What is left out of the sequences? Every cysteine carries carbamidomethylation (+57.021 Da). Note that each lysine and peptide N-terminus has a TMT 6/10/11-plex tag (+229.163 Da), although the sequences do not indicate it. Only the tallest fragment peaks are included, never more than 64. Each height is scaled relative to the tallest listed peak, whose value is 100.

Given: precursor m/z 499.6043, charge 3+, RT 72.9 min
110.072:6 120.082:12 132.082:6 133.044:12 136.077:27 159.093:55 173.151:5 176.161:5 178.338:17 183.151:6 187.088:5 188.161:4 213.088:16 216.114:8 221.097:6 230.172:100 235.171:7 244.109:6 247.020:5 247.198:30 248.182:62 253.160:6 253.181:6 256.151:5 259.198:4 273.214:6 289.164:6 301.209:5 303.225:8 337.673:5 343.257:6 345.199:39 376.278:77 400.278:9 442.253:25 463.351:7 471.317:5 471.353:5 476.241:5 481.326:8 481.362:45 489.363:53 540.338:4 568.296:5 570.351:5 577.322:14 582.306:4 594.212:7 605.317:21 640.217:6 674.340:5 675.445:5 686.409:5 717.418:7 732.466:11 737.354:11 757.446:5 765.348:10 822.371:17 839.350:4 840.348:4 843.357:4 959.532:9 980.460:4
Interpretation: DPYCGWIK, confident, 99%
Modifications: only the fixed ones
Mass error: +0.8 ppm
Backbone bonds with an ion: 7 of 7
Protein: Semaphorin-6A (SEMA6A, Q9H2E6)
Position in protein: 530-537
Organism: Homo sapiens
Matched peaks: {"imm C(cam)": 133.044, "imm Y": 136.077, "imm W": 159.093, "whole tag": 230.172, "b1": 345.199, "y1": 376.278, "b2": 442.253, "y2-18": 471.353, "y2": 489.363, "y7-17^2+": 568.296, "a3": 577.322, "b3": 605.317, "y3": 675.445, "y4": 732.466, "a4": 737.354, "b4": 765.348, "b5": 822.371}

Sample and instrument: The study's record names Homo sapiens and Rattus norvegicus. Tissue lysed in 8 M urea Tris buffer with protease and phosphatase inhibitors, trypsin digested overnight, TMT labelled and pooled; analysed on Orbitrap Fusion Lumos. Digested with trypsin. Mass spectrometer: Orbitrap Fusion Lumos. Fragmentation method: HCD.